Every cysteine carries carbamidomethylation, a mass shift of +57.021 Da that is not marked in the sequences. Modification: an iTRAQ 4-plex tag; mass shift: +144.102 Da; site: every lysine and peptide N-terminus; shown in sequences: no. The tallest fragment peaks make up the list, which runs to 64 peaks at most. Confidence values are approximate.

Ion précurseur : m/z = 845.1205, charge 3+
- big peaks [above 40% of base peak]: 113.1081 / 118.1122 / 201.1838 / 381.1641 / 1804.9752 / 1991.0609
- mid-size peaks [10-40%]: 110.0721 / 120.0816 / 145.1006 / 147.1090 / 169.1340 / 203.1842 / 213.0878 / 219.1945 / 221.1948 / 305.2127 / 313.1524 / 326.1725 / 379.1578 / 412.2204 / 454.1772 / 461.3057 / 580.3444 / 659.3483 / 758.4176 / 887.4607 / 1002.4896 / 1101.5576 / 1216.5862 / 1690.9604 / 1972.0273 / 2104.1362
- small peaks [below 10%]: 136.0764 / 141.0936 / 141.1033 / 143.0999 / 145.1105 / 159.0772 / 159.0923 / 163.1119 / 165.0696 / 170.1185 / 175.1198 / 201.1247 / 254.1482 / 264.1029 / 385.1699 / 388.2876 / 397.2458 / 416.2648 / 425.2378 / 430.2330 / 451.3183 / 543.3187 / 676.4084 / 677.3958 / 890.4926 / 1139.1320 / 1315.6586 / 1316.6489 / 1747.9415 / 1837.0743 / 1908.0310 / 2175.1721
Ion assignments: 110.07 H immonium, 145.11 whole tag, 175.12 y1, 676.41 b10^2
Matches:
#1 HDLSGKVVNIDTNSLRSSM(ox)R	25%
#2 MGPLQGDGGPALGGADVAPRLSPVR via the M+1 peak	20%
#3 MGPLQ(deam)GDGGPALGGADVAPRLSPVR	10%
Neutral mass: 2532.340 Da

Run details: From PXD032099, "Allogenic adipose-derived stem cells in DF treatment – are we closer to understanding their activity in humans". This sample is of Homo sapiens origin. Conditions of this sample: material: wound scraping; clinical group: neuropathic diabetic foot ulcer. Digested with trypsin. Source instrument: Q Exactive. The software merged each recognised isotope cluster into one peak at charge 1.